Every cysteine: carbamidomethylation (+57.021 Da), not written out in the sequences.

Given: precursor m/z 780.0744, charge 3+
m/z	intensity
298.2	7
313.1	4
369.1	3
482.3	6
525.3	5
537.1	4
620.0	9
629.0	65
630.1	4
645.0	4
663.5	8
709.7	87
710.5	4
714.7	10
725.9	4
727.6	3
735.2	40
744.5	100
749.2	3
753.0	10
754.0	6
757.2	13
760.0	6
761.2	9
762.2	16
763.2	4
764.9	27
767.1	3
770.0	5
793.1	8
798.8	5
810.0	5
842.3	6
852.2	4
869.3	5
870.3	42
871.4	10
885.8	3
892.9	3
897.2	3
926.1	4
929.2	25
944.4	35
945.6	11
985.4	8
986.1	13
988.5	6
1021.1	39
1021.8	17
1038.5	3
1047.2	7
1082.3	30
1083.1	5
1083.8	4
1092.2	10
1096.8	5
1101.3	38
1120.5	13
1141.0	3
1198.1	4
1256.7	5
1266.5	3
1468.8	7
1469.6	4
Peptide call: HCAIFQIPDPSKPSGTVASVVK (0.90)
Modifications: only the fixed ones
Calculated mass: 2337.2151 Da
Precursor mass error: -5.9 ppm
Share of listed intensity explained: 47%
Bond coverage: 9 of 21
Protein match: GrpE protein homolog (Os09g0284400, Q6EPR4)
Precursor neutral mass: 2337.201 Da
Explained peaks: 369.1 b3 | 629.0 y13^2 | 735.2 y15^2 | 757.2 b6 | 842.3 a7 | 852.2 b7-18 | 870.3 b7 | 871.4 b7 iso1 | 929.2 y18^2 | 944.4 y10 | 945.6 y10 iso1 | 985.4 y19^2 | 988.5 b19-18^2 | 1021.1 y20^2 | 1082.3 b9 | 1092.2 y21-18^2 | 1101.3 y21^2 | 1256.7 y13 | 1266.5 b11 | 1468.8 y15 | 1469.6 y15 iso1

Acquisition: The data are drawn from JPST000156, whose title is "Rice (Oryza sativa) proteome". Sample: Oryza sativa. Sample conditions: material: undifferentiated cultured cells; extract: tryptic digest; fraction: IEF fraction 5. The proteins were cleaved with trypsin. Mass spectrometer: LTQ Orbitrap. Fragment m/z values are accurate only to about 0.5.